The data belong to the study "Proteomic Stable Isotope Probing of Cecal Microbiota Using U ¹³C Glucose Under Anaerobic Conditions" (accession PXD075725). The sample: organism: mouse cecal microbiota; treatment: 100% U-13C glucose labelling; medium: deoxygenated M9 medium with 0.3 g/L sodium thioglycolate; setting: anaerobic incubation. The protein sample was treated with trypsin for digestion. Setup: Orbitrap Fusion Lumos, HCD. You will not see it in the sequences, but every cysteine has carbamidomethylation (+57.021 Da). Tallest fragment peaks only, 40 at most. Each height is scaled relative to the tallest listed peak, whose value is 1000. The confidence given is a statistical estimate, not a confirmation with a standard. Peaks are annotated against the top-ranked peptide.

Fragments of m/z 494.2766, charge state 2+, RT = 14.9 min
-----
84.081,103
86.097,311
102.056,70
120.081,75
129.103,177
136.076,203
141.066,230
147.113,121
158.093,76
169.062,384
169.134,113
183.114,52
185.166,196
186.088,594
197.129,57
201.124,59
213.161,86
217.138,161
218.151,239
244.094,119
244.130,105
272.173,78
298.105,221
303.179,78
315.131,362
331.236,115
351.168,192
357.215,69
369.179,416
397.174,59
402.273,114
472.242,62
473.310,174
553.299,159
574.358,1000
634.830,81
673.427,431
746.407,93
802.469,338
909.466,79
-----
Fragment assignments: y1 +K = 147.11 | y2 +A = 218.15 | y3 +I = 331.24 | y4 +A = 402.27 | y5 +A = 473.31 | y6 +T = 574.36 | y7 +V = 673.43 | y8 +E = 802.47 | b2 +AN = 186.09 | b3 +E = 315.13 | y1-H2O = 129.10 | y2-NH3 = 201.12 | b2-NH3 = 169.06 | b3-NH3 = 298.11 | b4-NH3 = 397.17 | a2 = 158.09 | internal NE = 244.09 | internal TAA = 244.13 | internal TAAI = 357.22 | immonium K-NH3 = 84.08 | immonium L/I = 86.10 | immonium E = 102.06
Peptide: ANEVTAAIAK 0.99
Chemical formula: C42H74N12O15 | Error: -1.0 ppm | Intensity explained: 68% | Observed mass: 986.539 Da